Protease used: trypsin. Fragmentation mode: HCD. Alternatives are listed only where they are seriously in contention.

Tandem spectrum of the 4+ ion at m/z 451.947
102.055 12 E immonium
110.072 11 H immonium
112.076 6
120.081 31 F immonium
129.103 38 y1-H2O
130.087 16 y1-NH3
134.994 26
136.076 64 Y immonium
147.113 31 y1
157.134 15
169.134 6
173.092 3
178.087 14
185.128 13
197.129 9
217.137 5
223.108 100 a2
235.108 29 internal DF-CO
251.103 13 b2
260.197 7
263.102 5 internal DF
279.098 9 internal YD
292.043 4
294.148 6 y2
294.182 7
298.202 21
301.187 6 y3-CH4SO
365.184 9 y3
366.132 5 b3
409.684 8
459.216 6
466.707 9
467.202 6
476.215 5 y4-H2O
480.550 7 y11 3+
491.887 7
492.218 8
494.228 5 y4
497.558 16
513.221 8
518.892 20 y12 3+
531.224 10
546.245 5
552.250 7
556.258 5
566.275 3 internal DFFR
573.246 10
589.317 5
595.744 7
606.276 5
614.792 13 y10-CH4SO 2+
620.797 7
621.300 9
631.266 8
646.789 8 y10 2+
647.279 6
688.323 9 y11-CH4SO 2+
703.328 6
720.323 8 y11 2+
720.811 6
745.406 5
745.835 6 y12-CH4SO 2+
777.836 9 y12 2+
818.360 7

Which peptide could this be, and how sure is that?
1) SYDFFRHDNEEAM(+15.99)K, confident, 99%

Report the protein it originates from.
6-phosphofructo-2-kinase/fructose-2,6-bisphosphatase 2 (PFKFB2, O60825), residues 87 to 100.

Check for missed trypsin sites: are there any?
The enzyme failed to cut after R6, giving a count of 1.